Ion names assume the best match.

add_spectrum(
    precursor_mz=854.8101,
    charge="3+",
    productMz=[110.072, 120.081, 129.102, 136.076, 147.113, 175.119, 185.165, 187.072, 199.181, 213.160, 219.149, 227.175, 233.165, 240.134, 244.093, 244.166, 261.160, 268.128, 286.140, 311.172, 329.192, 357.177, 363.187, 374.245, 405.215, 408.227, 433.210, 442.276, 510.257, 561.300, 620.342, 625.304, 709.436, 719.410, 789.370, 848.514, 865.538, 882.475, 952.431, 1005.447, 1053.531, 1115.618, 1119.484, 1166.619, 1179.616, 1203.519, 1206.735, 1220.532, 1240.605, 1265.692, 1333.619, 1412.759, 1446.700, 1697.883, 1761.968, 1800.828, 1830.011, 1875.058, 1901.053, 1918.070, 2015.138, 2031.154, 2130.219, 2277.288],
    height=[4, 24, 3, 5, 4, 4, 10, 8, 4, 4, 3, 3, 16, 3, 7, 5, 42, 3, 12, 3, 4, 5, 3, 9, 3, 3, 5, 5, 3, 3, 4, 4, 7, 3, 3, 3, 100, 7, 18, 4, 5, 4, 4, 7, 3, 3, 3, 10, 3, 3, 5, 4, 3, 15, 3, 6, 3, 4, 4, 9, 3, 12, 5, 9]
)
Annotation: 120.081 [imm(F)], 175.119 [y1], 185.165 [VL-CO internal], 187.072 [b2], 199.181 [II-CO internal], 213.160 [VL internal], 227.175 [II internal], 268.128 [b3-H2O], 286.140 [b3], 329.192 [y3], 405.215 [a4], 433.210 [b4], 848.514 [y8-NH3], 865.538 [y8], 1206.735 [y11], 1697.883 [b16], 1830.011 [y17-NH3], 1901.053 [y18-NH3], 1918.070 [y18], 2031.154 [y19], 2130.219 [y20], 2277.288 [y21]
Peptide matches: {"EGVFVLAASNRPDIIDPAVLRPGR": "probable, 90%"}
Modified residues: none; Chemical formula: C114H188N34O33; Monoisotopic mass: 2561.4078 Da; Share of listed intensity explained: 50%; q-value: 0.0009; Neutral mass: 2561.408 Da; Order taken from the database: E1-G2, A7-D13, I14-D16, P17-R21, P22-G23

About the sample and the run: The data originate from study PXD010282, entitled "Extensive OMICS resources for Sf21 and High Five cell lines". Species in the dataset: Spodoptera frugiperda and Trichoplusia ni. Cleavage enzyme: trypsin. Note that fragments of known charge are reported as if singly charged.